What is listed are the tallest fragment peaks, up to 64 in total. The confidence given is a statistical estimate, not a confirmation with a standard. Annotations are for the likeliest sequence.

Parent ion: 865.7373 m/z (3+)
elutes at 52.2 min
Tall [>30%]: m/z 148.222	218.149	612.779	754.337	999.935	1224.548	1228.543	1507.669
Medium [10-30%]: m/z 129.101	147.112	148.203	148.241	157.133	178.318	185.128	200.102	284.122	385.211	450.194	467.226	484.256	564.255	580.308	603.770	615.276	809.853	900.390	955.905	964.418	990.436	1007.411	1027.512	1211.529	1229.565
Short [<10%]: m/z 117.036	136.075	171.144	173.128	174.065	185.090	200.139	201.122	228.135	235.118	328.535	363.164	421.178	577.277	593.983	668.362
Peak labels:
- y1 +K, 147.112
- y2 +A, 218.149
- y8, 990.436
- y9(2+) +H, 564.255
- y10 +P, 1224.548
- y10(2+), 612.779
- y13 +PAD, 1507.669
- y13(2+), 754.337
- y15(2+) +YE, 900.390
- y16(2+) +Q, 964.418
- y17(2+) +A, 999.935
- b2 +LA, 185.128
- b5 +GQN, 484.256
- y1-H2O, 129.101
- y2-H2O, 200.139
- y2-NH3, 201.122
- y10-H2O(2+), 603.770
- y14-H2O(2+), 809.853
- y16-NH3(2+), 955.905
- b5-NH3, 467.226
- b6-NH3, 580.308
- a2, 157.133
- internal AQ, 200.102
- internal NL, 228.135
- internal PH, 235.118
- internal PAD, 284.122
- internal AQY, 363.164
- Y immonium, 136.075
Interpretation: LAGQNLAQYEPADPHYETYTDAK
How sure: firm
PTMs: none; Calculated monoisotopic mass: 2594.1925 Da; Mass error: -0.9 ppm; Bonds covered: 11 of 22; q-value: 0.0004; Neutral mass: 2594.190 Da

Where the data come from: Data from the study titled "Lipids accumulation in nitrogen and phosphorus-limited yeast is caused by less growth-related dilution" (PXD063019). The study's record names Yarrowia lipolytica and Rhodotorula toruloides. Sample details: strain: IFO0880; material: cells; method: label-free data-dependent acquisition, Orbitrap Fusion Lumos. The digestion used trypsin. Peptides were fragmented with HCD.